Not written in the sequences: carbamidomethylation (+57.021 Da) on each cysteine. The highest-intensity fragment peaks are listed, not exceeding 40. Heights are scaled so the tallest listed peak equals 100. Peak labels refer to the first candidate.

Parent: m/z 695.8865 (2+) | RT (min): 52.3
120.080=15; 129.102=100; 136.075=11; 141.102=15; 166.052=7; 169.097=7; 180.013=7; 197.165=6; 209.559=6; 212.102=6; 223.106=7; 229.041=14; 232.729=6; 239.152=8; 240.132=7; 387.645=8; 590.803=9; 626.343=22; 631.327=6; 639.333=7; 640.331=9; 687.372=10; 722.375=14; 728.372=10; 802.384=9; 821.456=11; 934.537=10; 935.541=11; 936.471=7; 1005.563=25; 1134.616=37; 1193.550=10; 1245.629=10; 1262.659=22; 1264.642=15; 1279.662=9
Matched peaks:
m/z 722.38: y6
m/z 821.46: y7 +V
m/z 934.54: y8 +L
m/z 1005.56: y9 +A
m/z 1134.62: y10 +E
m/z 1262.66: y11 +Q
m/z 1245.63: y11-17
m/z 239.15: b2-18
m/z 240.13: b2-17
m/z 687.37: p-17^2
m/z 136.08: imm Y
m/z 935.54: y8+i
Hits: {"KQEALVARYEAL": "very strong, 99%"}
Precursor mass error: -2.3 ppm | Intensity explained: 36% | Bond coverage: 6 of 11 | Species: Homo sapiens

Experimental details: Sample: Homo sapiens. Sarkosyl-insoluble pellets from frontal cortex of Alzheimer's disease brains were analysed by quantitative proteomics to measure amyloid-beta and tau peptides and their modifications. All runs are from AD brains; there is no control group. Experimental condition: material: frontal cortex; clinical group: Alzheimer's disease. enzyme=Lys-N. For these measurements the instrument was Orbitrap Eclipse and fragmentation was done by HCD.